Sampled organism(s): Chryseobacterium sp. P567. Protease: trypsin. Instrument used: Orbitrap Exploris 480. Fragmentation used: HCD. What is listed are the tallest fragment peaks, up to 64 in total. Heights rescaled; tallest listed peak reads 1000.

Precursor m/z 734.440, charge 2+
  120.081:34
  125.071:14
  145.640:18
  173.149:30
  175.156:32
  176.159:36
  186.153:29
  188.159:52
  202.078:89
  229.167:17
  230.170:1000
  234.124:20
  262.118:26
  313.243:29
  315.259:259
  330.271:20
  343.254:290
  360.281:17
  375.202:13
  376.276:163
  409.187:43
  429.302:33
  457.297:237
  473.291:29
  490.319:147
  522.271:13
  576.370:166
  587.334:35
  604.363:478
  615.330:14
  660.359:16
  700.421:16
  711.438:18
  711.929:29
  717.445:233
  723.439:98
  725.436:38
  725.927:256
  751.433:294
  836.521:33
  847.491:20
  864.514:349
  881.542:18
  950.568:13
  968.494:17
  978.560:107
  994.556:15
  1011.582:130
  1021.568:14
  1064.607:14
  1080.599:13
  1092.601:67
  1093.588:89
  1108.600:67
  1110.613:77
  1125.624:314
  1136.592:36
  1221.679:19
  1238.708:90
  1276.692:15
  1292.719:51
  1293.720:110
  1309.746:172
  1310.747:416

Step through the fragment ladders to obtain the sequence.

With a charge of 2+, the precursor at m/z 734.440 amounts to 1466.865 Da as a neutral molecule.

Beginning at water plus a proton (19.018), read the y ions from the C-terminus:
y1 376.276: +357.258 = K(+229.16)
y2 490.319: +114.043 = N
y4 717.445: +227.126 = a gap that fits A + R, or L/I + N, or Q + V (order open)
y6 1011.582: +294.137 = tentatively F + F
y7 1125.624: +114.042 = N
Last y ion to MH+: 342.25 = L/I with the terminal +229.16

b series, N-terminal end first, starting from the mass of a proton (1.007):
b1 343.254: +342.247 = L/I with the terminal +229.16
b2 457.297: +114.043 = N
b3 604.363: +147.066 = F
b4 751.433: +147.070 = F
b5 864.514: +113.081 = L/I
b6 978.560: +114.046 = N
b7 1092.601: +114.041 = N
Step from the final b ion to the whole peptide (MH+ - H2O): 357.26 = K(+229.16)

Assigned peptide [TMT6plex]-INFFLNNK[TMT6plex], theoretical mass 1466.865 Da. The ladders do not distinguish L from I.

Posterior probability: 0.99
Peak labels:
230.17,cleaved tag
604.36,b(3)
864.51,b(5)
1125.62,y(7)
751.43,b(4)
343.25,b(1)
315.26,a(1)
725.93,parent-NH3^2
457.30,b(2)
717.45,y(4)
576.37,a(3)
376.28,y(1)
490.32,y(2)
1011.58,y(6)
978.56,b(6)
723.44,a(4)
1108.60,y(7)-NH3
1092.60,b(7)
409.19,int. NFF
725.44,parent-H2O^2
587.33,b(3)-NH3
120.08,imm. F
429.30,a(2)
836.52,a(5)
473.29,y(2)-NH3
262.12,int. NF
847.49,b(5)-NH3
234.12,int. NF-CO
700.42,y(4)-NH3
994.56,y(6)-NH3
1064.61,a(7)
375.20,int. FLN
522.27,int. NFFL
950.57,a(6)